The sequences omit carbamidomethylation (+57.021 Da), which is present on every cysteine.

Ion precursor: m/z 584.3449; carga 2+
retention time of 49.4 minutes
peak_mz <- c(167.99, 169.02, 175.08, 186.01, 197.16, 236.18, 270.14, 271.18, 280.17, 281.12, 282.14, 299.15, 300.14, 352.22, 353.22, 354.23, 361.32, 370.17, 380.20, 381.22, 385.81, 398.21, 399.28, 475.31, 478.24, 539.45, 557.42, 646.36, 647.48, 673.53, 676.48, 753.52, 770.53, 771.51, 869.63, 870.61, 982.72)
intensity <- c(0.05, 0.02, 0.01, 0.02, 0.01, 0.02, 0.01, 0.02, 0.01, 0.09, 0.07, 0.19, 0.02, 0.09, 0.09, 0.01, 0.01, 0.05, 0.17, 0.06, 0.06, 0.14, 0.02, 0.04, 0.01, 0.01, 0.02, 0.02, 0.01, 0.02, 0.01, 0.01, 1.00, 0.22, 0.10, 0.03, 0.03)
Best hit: QGLVPVVNSVR
Confidence: confident, 99%
PTMs: none; Calculated monoisotopic mass: 1166.6772 Da; Bonds covered: 5 of 10; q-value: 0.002; Neutral mass: 1166.675 Da; Order not shown by the fragments: Q1-G2, N8-R11
Peak annotations:
  167.99 b2-H2O
  281.12 b3-H2O
  299.15 b3
  370.17 a4
  380.20 b4-H2O
  385.81 y7^2
  398.21 b4
  399.28 b4 iso1
  475.31 y4
  673.53 y6
  770.53 y7
  771.51 y7 iso1
  869.63 y8
  870.61 y8 iso1
  982.72 y9

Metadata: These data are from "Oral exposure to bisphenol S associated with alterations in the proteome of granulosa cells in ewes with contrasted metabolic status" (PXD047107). In terms of species, the sample is from Ovis aries. The sample: strain: Ile-de-France; material: granulosa cells from preovulatory follicles; fraction: gel band 3. Proteolytic enzyme: trypsin. The data come from LTQ Orbitrap Velos. Fragment m/z values are accurate only to about 0.5.